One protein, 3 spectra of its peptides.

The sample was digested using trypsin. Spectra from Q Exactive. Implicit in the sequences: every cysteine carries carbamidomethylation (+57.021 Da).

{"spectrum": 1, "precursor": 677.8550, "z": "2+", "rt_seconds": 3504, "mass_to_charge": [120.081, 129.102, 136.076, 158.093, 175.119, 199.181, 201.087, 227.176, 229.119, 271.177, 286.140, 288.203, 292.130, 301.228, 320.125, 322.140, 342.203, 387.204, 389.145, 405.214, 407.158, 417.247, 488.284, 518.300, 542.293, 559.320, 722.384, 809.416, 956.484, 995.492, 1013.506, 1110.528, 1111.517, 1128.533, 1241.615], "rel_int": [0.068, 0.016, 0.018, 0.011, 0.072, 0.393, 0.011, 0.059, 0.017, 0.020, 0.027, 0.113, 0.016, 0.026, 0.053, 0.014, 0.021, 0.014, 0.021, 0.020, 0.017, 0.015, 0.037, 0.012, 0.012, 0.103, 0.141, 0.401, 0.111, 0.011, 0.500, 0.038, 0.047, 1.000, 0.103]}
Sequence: IIDGFSYAAELR
Estimated confidence: 99%
Assignments:
  120.081 Imm-F
  136.076 Imm-Y
  158.093 y1-NH3
  175.119 y1
  199.181 a2
  201.087 internal AE
  227.176 b2
  229.119 internal ID
  271.177 y2-NH3
  286.140 internal IDG
  288.203 y2
  292.130 internal GFS
  320.125 internal DGF
  322.140 internal SYA
  342.203 b3
  405.214 y7 2+
  407.158 internal DGFS
  417.247 y3
  488.284 y4
  542.293 y5-NH3
  559.320 y5
  722.384 y6
  809.416 y7
  956.484 y8
  995.492 y9-H2O
  1013.506 y9
  1110.528 y10-H2O
  1111.517 y10-NH3
  1128.533 y10
  1241.615 y11

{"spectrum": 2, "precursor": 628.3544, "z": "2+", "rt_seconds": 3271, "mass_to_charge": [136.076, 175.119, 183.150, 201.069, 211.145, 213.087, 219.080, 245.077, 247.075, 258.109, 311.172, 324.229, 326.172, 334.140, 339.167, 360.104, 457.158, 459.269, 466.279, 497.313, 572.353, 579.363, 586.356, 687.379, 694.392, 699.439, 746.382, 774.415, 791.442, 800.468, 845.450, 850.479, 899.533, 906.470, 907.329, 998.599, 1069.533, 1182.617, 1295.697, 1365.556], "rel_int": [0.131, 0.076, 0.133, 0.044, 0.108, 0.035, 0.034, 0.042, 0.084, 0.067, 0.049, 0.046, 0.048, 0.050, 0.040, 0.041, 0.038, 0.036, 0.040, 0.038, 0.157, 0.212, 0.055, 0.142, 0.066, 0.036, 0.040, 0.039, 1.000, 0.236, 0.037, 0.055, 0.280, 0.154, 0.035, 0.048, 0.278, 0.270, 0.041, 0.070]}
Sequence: EGAVVIDIGINR
Estimated confidence: 99%
Assignments:
  175.119 y1
  258.109 b3
  339.167 b4-H2O
  459.269 y4
  572.353 y5
  687.379 y6
  800.468 y7
  899.533 y8
  998.599 y9

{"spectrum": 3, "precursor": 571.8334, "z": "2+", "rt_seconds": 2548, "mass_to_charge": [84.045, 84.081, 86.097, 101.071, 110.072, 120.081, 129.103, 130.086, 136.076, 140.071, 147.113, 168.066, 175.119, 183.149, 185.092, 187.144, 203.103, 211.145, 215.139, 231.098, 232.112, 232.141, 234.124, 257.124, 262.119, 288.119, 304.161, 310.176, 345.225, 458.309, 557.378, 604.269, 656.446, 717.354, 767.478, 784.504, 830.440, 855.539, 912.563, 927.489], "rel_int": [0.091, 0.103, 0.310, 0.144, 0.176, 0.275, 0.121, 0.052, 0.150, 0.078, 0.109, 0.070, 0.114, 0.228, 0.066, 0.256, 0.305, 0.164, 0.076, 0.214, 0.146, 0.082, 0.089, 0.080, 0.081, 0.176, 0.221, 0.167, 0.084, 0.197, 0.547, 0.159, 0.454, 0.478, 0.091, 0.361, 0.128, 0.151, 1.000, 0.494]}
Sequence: TEGAQVVILGR
Estimated confidence: 99%
Assignments:
  84.045 Imm-E-H2O
  86.097 Imm-L/I
  101.071 Imm-Q
  175.119 y1
  203.103 a2
  231.098 b2
  232.141 y2
  257.124 internal GAQ
  288.119 b3
  345.225 y3
  458.309 y4
  557.378 y5
  656.446 y6
  767.478 y7-NH3
  784.504 y7
  855.539 y8
  912.563 y9

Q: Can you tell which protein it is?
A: Bifunctional protein FolD (folD, A0A0B7GUD2, Treponema phagedenis).

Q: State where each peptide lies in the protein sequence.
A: IIDGFSYAAELR (5-16), TEGAQVVILGR (156-166), EGAVVIDIGINR (224-235).

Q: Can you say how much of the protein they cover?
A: They account for 35 of the protein's 293 residues (12%).